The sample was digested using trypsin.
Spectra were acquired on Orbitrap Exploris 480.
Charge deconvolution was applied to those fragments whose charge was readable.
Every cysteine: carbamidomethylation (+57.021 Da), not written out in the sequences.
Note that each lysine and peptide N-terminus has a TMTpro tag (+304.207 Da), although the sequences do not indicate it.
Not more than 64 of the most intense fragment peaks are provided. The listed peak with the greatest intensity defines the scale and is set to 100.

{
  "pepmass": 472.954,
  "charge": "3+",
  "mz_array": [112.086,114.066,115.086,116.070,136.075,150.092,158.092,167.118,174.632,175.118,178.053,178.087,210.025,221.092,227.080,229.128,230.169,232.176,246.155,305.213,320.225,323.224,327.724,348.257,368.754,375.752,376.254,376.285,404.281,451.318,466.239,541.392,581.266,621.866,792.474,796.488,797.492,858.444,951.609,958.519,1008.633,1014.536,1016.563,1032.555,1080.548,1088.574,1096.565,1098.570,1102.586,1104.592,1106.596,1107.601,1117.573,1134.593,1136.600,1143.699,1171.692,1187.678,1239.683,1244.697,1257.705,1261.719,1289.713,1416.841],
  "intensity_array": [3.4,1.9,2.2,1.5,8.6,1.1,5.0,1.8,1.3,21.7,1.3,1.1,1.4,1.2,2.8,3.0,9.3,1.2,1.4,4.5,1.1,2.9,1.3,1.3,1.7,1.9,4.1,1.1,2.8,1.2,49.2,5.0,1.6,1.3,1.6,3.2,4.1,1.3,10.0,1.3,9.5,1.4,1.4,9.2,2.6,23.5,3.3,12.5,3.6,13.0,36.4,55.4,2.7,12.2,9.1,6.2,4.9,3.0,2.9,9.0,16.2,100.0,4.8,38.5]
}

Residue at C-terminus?
R, arginine.

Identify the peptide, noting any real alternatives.
VKDGYAR
ID confidence: 0.98
Close rivals: none

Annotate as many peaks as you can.
112.086 is immonium R-17; 136.075 is immonium Y; 158.092 is y1-17; 175.118 is y1; 229.128 is y2-17; 246.155 is y2; 305.213 is whole tag; 376.285 is a1; 404.281 is b1; 466.239 is y4; 581.266 is y5; 621.866 is b6^2+; 951.609 is b3; 1008.633 is b4; 1143.699 is a5; 1171.692 is b5; 1416.841 is parent

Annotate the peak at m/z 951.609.
The ion at m/z 951.609 is b3, corresponding to the first 3 residues (VKD), charge 1+.

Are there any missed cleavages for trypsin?
Missed cleavage count: 1; located after K2.

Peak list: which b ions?
b1, b3, b4, b5 and b6.

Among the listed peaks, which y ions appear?
y1, y2, y4 and y5.